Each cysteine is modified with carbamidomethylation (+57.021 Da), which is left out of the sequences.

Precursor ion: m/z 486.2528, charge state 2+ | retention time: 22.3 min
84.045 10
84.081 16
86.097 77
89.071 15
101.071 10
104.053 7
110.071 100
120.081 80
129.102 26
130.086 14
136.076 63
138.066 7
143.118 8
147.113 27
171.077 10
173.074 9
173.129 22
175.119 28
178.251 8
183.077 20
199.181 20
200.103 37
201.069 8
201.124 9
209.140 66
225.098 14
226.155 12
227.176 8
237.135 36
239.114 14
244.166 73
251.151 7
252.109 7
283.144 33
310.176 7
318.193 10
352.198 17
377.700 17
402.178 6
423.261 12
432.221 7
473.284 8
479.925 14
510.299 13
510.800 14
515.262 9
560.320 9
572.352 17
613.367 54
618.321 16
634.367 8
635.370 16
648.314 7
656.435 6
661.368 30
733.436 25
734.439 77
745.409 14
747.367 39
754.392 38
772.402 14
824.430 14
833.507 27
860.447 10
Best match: FYTHLYK (confident)
Modifications: none
Error: -0.2 ppm
Bonds covered: 6 of 6
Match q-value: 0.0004
Protein: Nucleolar complex protein 3 homolog (NOC3L, Q8WTT2)
Position in protein: 580-586
Protein's organism: Homo sapiens
Measured neutral mass: 970.491 Da
Residues the ladder does not order: none
Fragment matches:
110.071 → Imm-H
120.081 → Imm-F
86.097 → Imm-L/I
136.076 → Imm-Y
283.144 → a2
661.368 → y5
147.113 → y1
129.102 → y1-18
352.198 → internal THL
84.081 → Imm-K-17
130.086 → y1-17
824.430 → y6
423.261 → y3
515.262 → internal YTHL
560.320 → y4
310.176 → y2
402.178 → internal YTH

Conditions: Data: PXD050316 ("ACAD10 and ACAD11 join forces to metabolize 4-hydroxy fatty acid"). Source organism: Homo sapiens. Protease used: trypsin. Mass spectrometer: Orbitrap Fusion Lumos. Fragmentation method: HCD.